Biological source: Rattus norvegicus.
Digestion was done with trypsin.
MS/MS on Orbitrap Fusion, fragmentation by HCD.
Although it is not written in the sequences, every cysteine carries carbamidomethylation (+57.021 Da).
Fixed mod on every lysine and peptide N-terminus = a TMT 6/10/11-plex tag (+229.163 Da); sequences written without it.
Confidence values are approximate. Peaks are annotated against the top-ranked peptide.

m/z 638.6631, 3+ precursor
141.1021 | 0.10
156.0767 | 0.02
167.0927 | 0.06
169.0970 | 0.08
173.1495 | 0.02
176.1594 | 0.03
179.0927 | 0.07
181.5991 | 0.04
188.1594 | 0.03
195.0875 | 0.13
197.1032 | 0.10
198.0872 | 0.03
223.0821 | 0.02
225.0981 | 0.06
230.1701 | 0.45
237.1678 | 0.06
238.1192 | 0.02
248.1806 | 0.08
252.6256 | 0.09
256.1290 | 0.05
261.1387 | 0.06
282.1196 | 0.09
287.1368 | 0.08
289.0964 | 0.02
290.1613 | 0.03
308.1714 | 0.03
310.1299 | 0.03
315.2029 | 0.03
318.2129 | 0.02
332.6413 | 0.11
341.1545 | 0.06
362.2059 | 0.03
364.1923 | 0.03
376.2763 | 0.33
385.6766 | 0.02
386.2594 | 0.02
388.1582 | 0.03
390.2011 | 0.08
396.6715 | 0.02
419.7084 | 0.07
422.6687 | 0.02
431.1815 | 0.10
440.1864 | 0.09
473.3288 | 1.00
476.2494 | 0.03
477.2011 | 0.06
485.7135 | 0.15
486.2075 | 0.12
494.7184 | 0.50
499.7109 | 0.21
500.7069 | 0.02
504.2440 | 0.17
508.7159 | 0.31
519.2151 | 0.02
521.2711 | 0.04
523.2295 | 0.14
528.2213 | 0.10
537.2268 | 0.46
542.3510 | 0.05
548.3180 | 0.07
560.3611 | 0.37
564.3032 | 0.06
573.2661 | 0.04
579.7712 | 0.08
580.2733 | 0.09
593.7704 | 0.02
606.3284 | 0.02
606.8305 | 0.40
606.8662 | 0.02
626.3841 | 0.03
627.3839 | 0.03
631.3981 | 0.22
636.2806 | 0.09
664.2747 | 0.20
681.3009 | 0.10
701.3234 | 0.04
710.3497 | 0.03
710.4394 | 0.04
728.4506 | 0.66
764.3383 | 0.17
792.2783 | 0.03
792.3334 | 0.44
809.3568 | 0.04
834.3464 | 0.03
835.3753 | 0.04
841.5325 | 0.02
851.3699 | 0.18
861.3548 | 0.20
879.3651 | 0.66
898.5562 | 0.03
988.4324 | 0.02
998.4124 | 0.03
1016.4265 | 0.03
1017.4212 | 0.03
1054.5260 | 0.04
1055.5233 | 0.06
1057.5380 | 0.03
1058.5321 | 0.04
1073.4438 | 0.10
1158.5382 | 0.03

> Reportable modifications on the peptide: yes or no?
No modifications to list.

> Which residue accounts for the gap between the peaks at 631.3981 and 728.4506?
The spacing of 97.0525 matches proline (P), whose residue mass is 97.0528.

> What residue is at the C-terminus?
K (lysine).

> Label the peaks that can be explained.
y_1 = 376.2763; y_2 = 473.3288; y_2^2 = 237.1678; y_3 = 560.3611; y_4 = 631.3981; y_5 = 728.4506; y_6 = 841.5325; y_7 = 898.5562; b_1 = 390.2011; b_2 = 504.2440; b_3 = 664.2747; b_4 = 792.3334; b_5 = 879.3651; b_6 = 1016.4265; b_6^2 = 508.7159; b_7 = 1073.4438; b_7^2 = 537.2268; b_8^2 = 593.7704; y_3-18 = 542.3510; y_5-18 = 710.4394; b_5-18 = 861.3548; b_6-18 = 998.4124; b_6-18^2 = 499.7109; b_7-18^2 = 528.2213; a_1 = 362.2059; a_2 = 476.2494; a_3 = 636.2806; a_4 = 764.3383; a_5 = 851.3699; a_6 = 988.4324; internal PA-28 = 141.1021; internal HG-28 = 167.0927; internal PA = 169.0970; internal HG = 195.0875; internal SH-28 = 197.1032; internal SH = 225.0981; internal PAS-18 = 238.1192; internal PAS = 256.1290; internal SHG = 282.1196; internal CQ = 289.0964; internal HGI = 308.1714; intact tag = 230.1701; b_6 M+1 = 1017.4212

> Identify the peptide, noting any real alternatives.
CNCQSHGIPASPK, very high

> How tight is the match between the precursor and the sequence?
The calculated m/z is 638.6624, so the error is +1.1 ppm.

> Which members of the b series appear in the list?
b1, b2, b3, b4, b5, b6, b7 and b8.

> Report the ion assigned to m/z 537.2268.
At m/z 537.2268 the ion is b_7^2, which denotes the first 7 residues (CNCQSHG), charge 2+.